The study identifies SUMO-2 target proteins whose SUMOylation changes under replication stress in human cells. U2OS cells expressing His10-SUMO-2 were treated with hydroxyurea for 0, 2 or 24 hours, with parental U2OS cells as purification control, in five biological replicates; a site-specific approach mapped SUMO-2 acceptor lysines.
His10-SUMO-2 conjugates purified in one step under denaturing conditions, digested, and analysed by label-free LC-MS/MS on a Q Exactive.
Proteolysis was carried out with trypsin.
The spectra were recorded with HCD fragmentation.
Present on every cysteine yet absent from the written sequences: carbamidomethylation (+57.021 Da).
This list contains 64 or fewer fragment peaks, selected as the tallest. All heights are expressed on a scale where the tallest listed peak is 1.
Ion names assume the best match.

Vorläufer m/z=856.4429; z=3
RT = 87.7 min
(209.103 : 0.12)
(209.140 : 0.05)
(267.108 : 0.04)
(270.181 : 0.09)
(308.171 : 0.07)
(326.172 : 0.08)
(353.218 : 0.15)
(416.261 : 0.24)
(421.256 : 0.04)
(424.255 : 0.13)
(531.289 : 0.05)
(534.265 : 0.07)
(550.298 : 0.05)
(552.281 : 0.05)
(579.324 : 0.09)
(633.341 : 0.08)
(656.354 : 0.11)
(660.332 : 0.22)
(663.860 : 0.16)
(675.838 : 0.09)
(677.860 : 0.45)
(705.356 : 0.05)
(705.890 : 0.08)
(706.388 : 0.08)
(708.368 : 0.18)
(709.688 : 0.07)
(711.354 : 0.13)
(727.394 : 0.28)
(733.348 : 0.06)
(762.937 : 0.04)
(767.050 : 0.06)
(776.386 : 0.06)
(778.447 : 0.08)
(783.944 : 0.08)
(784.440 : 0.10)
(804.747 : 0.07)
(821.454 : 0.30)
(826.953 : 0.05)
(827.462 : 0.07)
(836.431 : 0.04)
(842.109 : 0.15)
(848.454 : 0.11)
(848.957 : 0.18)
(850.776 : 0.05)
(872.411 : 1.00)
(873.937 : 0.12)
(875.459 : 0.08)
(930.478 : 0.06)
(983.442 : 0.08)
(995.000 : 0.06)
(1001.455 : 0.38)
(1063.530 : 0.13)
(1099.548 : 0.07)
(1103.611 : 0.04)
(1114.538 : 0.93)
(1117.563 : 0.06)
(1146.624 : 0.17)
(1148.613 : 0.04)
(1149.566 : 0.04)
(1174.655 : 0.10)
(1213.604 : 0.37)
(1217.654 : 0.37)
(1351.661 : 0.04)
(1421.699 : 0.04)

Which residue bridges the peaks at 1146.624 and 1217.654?
For a gap of 71.030, the match is alanine (A), with residue mass 71.037.

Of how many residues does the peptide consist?
22 amino acid residues.

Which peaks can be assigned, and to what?
int. AH at 209.103; int. HE at 267.108; b_2 at 270.181; int. AHV at 308.171; int. PLD at 326.172; b_3-H2O at 353.218; y_3 at 416.261; int. AHVL at 421.256; b_4-H2O at 424.255; y_4 at 531.289; int. PLDAH at 534.265; b_5 at 579.324; y_5 at 660.332; y_11(2+) at 675.838; b_12(2+) at 677.860; b_6 at 708.368; y_12(2+) at 711.354; b_13(2+) at 727.394; b_14(2+) at 783.944; b_14(2+) 13C at 784.440; b_7 at 821.454; b_15(2+) at 848.454; b_15(2+) 13C at 848.957; y_7 at 872.411; y_15(2+) at 873.937; y_16(2+) at 930.478; y_8-H2O at 983.442; y_17(2+) at 995.000; y_8 at 1001.455; y_18(2+) at 1063.530; y_9 at 1114.538; b_10 at 1146.624; y_20(2+) at 1149.566; y_10 at 1213.604; b_11 at 1217.654; y_12 at 1421.699

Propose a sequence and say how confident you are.
[+43.0058]-LLTAHELPLDAHVLEPDEDLQR
Estimated confidence: almost certain

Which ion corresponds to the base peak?
Identity of m/z 872.411: y_7 - the last 7 residues (PDEDLQR), charge 1+.

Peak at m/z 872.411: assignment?
Assignment for m/z 872.411: y_7, i.e. the last 7 residues (PDEDLQR), charge 1+.

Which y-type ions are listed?
y3, y4, y5, y7, y8, y9, y10, y11, y12, y15, y16, y17, y18 and y20.

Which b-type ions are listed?
b2, b5, b6, b7, b10, b11, b12, b13, b14 and b15.